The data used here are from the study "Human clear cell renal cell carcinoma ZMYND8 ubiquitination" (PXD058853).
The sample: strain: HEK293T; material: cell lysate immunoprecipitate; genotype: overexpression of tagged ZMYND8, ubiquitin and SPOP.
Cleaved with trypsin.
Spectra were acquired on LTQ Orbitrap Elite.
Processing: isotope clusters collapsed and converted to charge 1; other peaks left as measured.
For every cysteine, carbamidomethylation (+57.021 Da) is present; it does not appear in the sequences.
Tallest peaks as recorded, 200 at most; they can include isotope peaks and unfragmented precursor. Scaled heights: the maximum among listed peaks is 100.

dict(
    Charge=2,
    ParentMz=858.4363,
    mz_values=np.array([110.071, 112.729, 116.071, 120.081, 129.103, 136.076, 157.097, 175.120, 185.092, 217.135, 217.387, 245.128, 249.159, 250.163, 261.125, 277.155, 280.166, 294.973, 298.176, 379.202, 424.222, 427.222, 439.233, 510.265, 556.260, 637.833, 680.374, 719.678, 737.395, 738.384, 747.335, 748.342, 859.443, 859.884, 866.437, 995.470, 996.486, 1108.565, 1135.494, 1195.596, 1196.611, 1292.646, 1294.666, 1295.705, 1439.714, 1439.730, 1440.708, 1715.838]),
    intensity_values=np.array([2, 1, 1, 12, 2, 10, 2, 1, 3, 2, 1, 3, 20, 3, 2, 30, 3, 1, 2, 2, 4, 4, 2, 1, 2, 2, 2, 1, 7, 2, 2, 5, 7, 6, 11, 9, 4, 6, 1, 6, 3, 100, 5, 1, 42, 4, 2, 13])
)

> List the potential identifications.
YLFPSLEEGGLATYR (0.99)

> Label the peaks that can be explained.
175.120 y1
439.233 y3
510.265 y4
680.374 y6
737.395 y7
866.437 y8
995.470 y9
1108.565 y10
1195.596 y11
1292.646 y12
1439.714 y13
277.155 b2
424.222 b3
249.159 a2
157.097 PS-28 internal
185.092 PS internal
217.135 FP-28 internal
245.128 FP internal
280.166 PSL-18 internal
298.176 PSL internal
427.222 PSLE internal
556.260 PSLEE internal
120.081 Imm-F
136.076 Imm-Y
250.163 a2 13C
1440.708 y13 13C

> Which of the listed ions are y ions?
y1, y3, y4, y6, y7, y8, y9, y10, y11, y12 and y13.